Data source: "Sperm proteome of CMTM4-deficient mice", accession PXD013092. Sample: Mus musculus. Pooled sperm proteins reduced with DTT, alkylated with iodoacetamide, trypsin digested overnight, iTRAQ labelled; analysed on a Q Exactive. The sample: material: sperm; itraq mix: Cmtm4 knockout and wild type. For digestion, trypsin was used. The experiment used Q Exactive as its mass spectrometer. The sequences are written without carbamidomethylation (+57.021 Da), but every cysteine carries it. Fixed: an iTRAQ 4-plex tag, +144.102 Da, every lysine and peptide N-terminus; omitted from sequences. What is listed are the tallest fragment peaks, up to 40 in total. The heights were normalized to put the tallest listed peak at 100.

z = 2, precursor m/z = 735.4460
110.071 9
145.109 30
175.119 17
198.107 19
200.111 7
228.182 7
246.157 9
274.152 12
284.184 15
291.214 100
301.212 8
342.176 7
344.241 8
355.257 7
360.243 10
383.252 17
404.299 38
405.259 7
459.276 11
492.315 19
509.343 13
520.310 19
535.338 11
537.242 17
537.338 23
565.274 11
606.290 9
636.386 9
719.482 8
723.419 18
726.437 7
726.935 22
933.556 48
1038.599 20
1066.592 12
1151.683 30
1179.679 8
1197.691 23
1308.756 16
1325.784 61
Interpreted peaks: y1 291.214, y2 404.299, y3 535.338, y4 636.386, y5 723.419, y7 933.556, b1 301.212, b3 537.338, b8 1066.592, b9 1179.679, y9-H2O 1151.683, b2-NH3 383.252, b3-NH3 520.310, b7-H2O++ 459.276, a3 509.343, a8 1038.599, precursor-H2O++ 726.437, precursor-NH3++ 726.935, imm H 110.071, tag ion 145.109
Proposed sequence: RVHPISTMIK (prob. 0.99)
PTMs: only the fixed ones
Calculated monoisotopic mass: 1468.8792 Da
Mass error: -1.2 ppm
Share of listed intensity explained: 61%
Bond coverage: 7 of 9
Protein match: L-lactate dehydrogenase A chain (Ldha, P06151)
Taxon: Mus musculus
Observed mass: 1468.877 Da
Residues the ladder does not order: V2-H3, P4-I5